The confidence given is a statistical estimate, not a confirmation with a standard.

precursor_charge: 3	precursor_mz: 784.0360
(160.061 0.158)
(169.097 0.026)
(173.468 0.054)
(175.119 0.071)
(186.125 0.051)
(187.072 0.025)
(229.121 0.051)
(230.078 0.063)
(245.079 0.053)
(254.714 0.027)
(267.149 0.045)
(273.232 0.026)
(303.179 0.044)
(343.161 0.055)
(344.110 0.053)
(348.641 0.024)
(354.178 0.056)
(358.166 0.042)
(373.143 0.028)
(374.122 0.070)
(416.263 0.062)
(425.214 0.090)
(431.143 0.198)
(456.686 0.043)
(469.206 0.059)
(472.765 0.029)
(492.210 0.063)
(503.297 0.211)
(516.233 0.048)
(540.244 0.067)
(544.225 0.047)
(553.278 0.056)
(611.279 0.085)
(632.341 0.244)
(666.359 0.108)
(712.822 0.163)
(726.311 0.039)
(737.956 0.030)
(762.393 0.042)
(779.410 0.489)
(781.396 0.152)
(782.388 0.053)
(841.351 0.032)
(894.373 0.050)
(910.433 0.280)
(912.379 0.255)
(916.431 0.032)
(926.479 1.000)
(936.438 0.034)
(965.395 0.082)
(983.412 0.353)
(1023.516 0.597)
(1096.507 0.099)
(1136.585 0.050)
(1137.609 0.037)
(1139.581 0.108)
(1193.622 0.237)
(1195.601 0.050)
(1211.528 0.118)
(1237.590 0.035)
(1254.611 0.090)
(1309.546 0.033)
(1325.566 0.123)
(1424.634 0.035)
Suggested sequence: APGQADAN(deam)GEALDNVFFESLQR
Probability correct: 98%
Other candidates: none in contention
Modified residues: deamidation on N8
Chemical formula: C101H152N28O37
Precursor mass error: -0.5 ppm
Matched intensity: 58%
Bonds covered: 18 of 21
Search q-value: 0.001
Source protein: Protein PML (Pml, Q60953)
Location: 98-119
Measured neutral mass: 2349.086 Da
Residues the ladder does not order: A1-P2, G3-Q4, G9-E10
Labelled peaks:
b2	169.10
y1	175.12
int AD	187.07
int LD	229.12
int DN	230.08
y2	303.18
int LDN	343.16
b4	354.18
y3	416.26
b5	425.21
int PGQAD	469.21
y4	503.30
b6	540.24
b7	611.28
y5	632.34
b8	726.31
y6-NH3	762.39
y6	779.41
b10-H2O	894.37
b10	912.38
y7	926.48
b11-H2O	965.40
b11	983.41
b12	1096.51
y9	1139.58
b13	1211.53
y10-NH3	1237.59
y10	1254.61
b14	1325.57
b15	1424.63

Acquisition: The sample analysed here came from Mus musculus. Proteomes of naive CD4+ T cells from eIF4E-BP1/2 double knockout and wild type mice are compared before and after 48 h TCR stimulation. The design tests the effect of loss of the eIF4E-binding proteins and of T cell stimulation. Sample conditions: material: CD4+ T cells. Protease: trypsin. Run on Orbitrap Fusion.